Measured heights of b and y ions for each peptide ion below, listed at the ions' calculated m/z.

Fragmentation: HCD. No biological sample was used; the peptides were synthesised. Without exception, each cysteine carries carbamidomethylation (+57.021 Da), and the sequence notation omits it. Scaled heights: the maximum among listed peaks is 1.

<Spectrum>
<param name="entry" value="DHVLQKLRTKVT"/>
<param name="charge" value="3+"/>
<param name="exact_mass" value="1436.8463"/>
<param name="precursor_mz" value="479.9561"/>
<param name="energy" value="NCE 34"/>
<moz>110.07 120.07 219.13 253.09 352.16 423.28 465.25 487.31 495.80 543.85 546.32 593.39 604.38 610.37 659.90 717.46 845.56 973.62</moz>
<rel>0.100 0.400 0.070 1.000 0.310 0.030 0.070 0.060 0.020 0.170 0.010 0.240 0.030 0.190 0.080 0.050 0.050 0.020</rel>
<ion>"imm(H)" "y1" "y2" "b2" "b3" "y7^2+" "b4" "y8^2+" "b8^2+" "y9^2+" "b9^2+" "y10^2+" "y5" "b10^2+" "b11^2+" "y6" "y7" "y8"</ion>
</Spectrum>

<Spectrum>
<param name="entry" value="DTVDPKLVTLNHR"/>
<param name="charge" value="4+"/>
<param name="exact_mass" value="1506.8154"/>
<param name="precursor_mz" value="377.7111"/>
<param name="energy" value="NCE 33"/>
<moz>175.12 217.08 312.18 316.15 320.68 359.89 370.21 426.22 426.76 490.80 539.30 640.35 656.33 739.42 852.51</moz>
<rel>0.220 0.090 0.060 0.020 0.040 0.060 0.020 0.160 0.010 0.040 0.090 0.170 1.000 0.100 0.080</rel>
<ion>"y1" "b2" "y2" "b3" "y5^2+" "y9^3+" "y6^2+" "y3" "y7^2+" "y8^2+" "y4" "y5" "b6" "y6" "y7"</ion>
</Spectrum>

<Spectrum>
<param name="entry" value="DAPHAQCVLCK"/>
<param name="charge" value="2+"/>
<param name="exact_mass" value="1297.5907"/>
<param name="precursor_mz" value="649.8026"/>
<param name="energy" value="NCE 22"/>
<moz>147.11 187.07 307.14 420.23 421.18 492.22 508.24 556.77 592.29 620.28 679.33 807.39 878.42 992.46 1015.48 1152.49</moz>
<rel>0.030 0.010 0.080 0.040 0.050 0.040 0.040 1.000 0.220 0.020 0.030 0.040 0.070 0.050 0.030 0.030</rel>
<ion>"y1" "b2" "y2" "y3" "b4" "b5" "y8^2+" "y9^2+" "y10^2+" "b6" "y5" "y6" "y7" "b9" "y8" "b10"</ion>
</Spectrum>

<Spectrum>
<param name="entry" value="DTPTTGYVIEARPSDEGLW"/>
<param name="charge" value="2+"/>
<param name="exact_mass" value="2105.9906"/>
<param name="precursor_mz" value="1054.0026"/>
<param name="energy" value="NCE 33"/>
<moz>205.10 217.08 314.13 318.18 375.20 415.18 504.25 516.23 573.25 736.31 744.87 796.39 803.36 835.38 945.97 948.47 959.46 1030.50 1159.54 1272.62 1304.65 1371.69 1534.75 1591.78</moz>
<rel>0.630 0.260 0.060 0.220 0.080 0.260 0.070 0.070 0.170 0.280 0.020 0.020 0.420 0.230 0.200 0.040 0.450 0.890 0.870 1.000 0.150 0.410 0.020 0.020</rel>
<ion>"y1" "b2" "b3" "y2" "y3" "b4" "y4" "b5" "b6" "b7" "b14^2+" "y14^2+" "y7" "b8" "y17^2+" "b9" "y8" "y9" "y10" "y11" "b12" "y12" "y13" "y14"</ion>
</Spectrum>

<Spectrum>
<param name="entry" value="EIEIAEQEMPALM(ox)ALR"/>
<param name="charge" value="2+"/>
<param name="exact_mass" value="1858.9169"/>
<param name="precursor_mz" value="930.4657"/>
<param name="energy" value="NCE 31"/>
<moz>175.12 243.13 288.20 359.24 372.18 485.26 506.28 556.30 619.36 685.34 690.40 787.45 918.49 942.44 1047.53 1175.59 1304.63 1375.67 1488.75</moz>
<rel>0.110 0.360 0.040 0.120 0.700 0.120 0.090 0.100 0.080 0.040 0.060 1.000 0.500 0.090 0.360 0.360 0.350 0.470 0.070</rel>
<ion>"y1" "b2" "y2" "y3" "b3" "b4" "y4" "b5" "y5" "b6" "y6" "y7" "y8" "b8" "y9" "y10" "y11" "y12" "y13"</ion>
</Spectrum>

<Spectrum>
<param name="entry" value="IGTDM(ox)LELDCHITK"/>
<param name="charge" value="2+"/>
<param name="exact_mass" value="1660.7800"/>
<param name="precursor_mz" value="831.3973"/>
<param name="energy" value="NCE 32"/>
<moz>147.11 171.11 248.16 361.24 387.19 498.30 534.22 658.33 695.82 746.34 758.34 773.36 774.86 776.35 886.45 1015.49 1128.57 1301.55 1390.63</moz>
<rel>0.260 0.190 0.450 0.210 0.220 0.190 0.190 0.600 0.150 0.120 0.120 0.430 0.230 0.150 0.820 1.000 0.590 0.200 0.100</rel>
<ion>"y1" "b2" "y2" "y3" "b4" "y4" "b5" "y5" "y11^2+" "y12^2+" "b13^2+" "y6" "y13^2+" "b7" "y7" "y8" "y9" "b11" "y11"</ion>
</Spectrum>

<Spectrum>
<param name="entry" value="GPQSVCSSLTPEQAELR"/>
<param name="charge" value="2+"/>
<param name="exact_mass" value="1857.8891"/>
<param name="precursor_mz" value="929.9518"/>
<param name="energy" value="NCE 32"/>
<moz>155.08 175.12 283.14 288.20 370.17 417.25 469.24 488.28 616.34 629.27 716.30 745.38 803.34 842.44 901.44 916.42 943.48 1017.47 1056.57 1143.60 1230.63 1390.66 1489.73 1576.76 1704.82</moz>
<rel>0.130 0.120 0.180 0.190 0.190 0.060 0.080 0.090 0.150 0.030 0.010 0.030 0.010 1.000 0.020 0.010 0.480 0.020 0.240 0.300 0.420 0.960 0.190 0.250 0.030</rel>
<ion>"b2" "y1" "b3" "y2" "b4" "y3" "b5" "y4" "y5" "b6" "b7" "y6" "b8" "y7" "y16^2+" "b9" "y8" "b10" "y9" "y10" "y11" "y12" "y13" "y14" "y15"</ion>
</Spectrum>

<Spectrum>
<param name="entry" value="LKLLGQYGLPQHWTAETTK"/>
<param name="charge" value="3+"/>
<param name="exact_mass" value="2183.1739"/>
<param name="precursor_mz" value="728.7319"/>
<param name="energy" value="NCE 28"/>
<moz>147.11 242.19 248.16 349.21 355.27 468.35 478.25 487.24 525.38 549.29 599.80 650.34 653.43 656.34 674.89 684.85 766.38 767.93 816.50 830.41 836.41 858.92 873.52 915.46 918.49 969.02 972.00 973.47 986.60 1019.54 1036.05 1101.53 1198.59 1211.71 1311.67 1368.69 1531.75</moz>
<rel>0.095 0.540 0.095 0.127 0.365 0.127 0.032 0.159 0.032 0.079 0.492 0.222 0.048 0.048 0.079 0.127 0.238 0.032 0.048 0.079 0.317 0.825 0.079 0.651 0.048 0.016 1.000 0.190 0.190 0.032 0.032 0.032 0.571 0.063 0.032 0.095 0.048</rel>
<ion>"y1" "b2" "y2" "y3" "b3" "b4" "y4" "y8^2+" "b5" "y5" "y10^2+" "y6" "b6" "y11^2+" "b12^2+" "y12^2+" "y13^2+" "b13^2+" "b7" "y14^2+" "y7" "y15^2+" "b8" "y16^2+" "b16^2+" "b17^2+" "y17^2+" "y8" "b9" "b18^2+" "y18^2+" "y9" "y10" "b11" "y11" "y12" "y13"</ion>
</Spectrum>

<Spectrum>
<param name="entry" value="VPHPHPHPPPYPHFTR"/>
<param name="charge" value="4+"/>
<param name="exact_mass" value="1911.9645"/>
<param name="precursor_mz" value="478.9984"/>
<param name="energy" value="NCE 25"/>
<moz>175.12 197.13 280.65 329.18 334.19 371.19 401.71 416.88 423.24 449.23 450.24 459.24 494.92 497.59 498.76 507.76 527.27 556.29 560.29 568.30 572.96 605.31 628.82 657.35 673.34 677.35 790.40 802.41 917.46 1014.52 1111.57</moz>
<rel>0.030 0.120 0.010 0.160 0.140 0.330 0.100 0.020 0.150 0.260 0.070 0.060 0.020 0.030 0.020 0.340 0.630 1.000 0.120 0.150 0.400 0.220 0.140 0.150 0.110 0.050 0.120 0.110 0.080 0.020 0.060</rel>
<ion>"y1" "b2" "y4^2+" "y5^2+" "b3" "y9^3+" "b7^2+" "y10^3+" "y3" "y11^3+" "b8^2+" "y7^2+" "y12^3+" "b13^3+" "b9^2+" "y8^2+" "y13^3+" "y9^2+" "y4" "b5" "y14^3+" "y15^3+" "b11^2+" "y5" "y11^2+" "b12^2+" "y13^2+" "b7" "y7" "y8" "y9"</ion>
</Spectrum>

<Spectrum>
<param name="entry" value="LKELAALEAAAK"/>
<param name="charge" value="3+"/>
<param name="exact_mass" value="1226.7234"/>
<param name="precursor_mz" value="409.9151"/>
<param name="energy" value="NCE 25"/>
<moz>147.11 180.62 218.15 242.19 245.14 278.18 289.19 301.68 313.70 337.20 360.22 370.24 371.23 434.76 484.31 489.27 555.35 557.83 602.35 626.39 673.39 739.47 744.43 868.51</moz>
<rel>0.130 0.020 0.210 0.040 0.010 0.030 0.200 0.180 0.040 0.030 0.610 0.010 0.040 0.010 0.060 1.000 0.200 0.060 0.360 0.540 0.160 0.090 0.020 0.020</rel>
<ion>"y1" "y4^2+" "y2" "b2" "y5^2+" "b5^2+" "y3" "y6^2+" "b6^2+" "y7^2+" "y4" "b7^2+" "b3" "b8^2+" "b4" "y5" "b5" "y11^2+" "y6" "b6" "y7" "b7" "y8" "b8"</ion>
</Spectrum>

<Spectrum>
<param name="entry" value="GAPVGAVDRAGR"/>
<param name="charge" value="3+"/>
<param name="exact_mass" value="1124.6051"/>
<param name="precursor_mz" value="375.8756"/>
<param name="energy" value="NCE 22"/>
<moz>129.07 401.22 450.75 499.28</moz>
<rel>0.088 0.853 0.412 1.000</rel>
<ion>"b2" "y8^2+" "y9^2+" "y10^2+"</ion>
</Spectrum>

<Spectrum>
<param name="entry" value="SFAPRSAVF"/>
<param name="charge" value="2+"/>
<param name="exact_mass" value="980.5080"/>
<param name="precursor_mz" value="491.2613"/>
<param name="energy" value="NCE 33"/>
<moz>166.09 235.11 265.15 306.14 338.69 559.30 579.32 646.33 676.38 717.37 747.41 816.44 894.48</moz>
<rel>0.540 0.520 0.050 0.080 0.020 0.020 0.030 0.030 1.000 0.340 0.990 0.340 0.020</rel>
<ion>"y1" "b2" "y2" "b3" "y6^2+" "b5" "y5" "b6" "y6" "b7" "y7" "b8" "y8"</ion>
</Spectrum>

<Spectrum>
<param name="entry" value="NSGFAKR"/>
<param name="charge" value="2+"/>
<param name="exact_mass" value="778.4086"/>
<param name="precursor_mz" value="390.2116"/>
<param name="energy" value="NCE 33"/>
<moz>175.12 202.08 259.10 261.16 289.67 303.21 333.19 374.25 521.32 578.34 665.37</moz>
<rel>0.660 0.230 0.060 0.110 0.200 0.170 0.320 0.560 0.360 1.000 0.520</rel>
<ion>"y1" "b2" "b3" "y4^2+" "y5^2+" "y2" "y6^2+" "y3" "y4" "y5" "y6"</ion>
</Spectrum>

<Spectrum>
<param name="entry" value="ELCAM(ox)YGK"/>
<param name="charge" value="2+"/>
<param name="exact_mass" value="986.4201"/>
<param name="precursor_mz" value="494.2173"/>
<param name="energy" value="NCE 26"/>
<moz>147.11 204.13 243.13 367.20 373.15 403.16 429.70 514.23 585.27 745.30 858.38</moz>
<rel>0.070 0.270 0.120 0.430 0.760 0.030 0.090 0.390 0.980 1.000 0.020</rel>
<ion>"y1" "y2" "b2" "y3" "y6^2+" "b3" "y7^2+" "y4" "y5" "y6" "y7"</ion>
</Spectrum>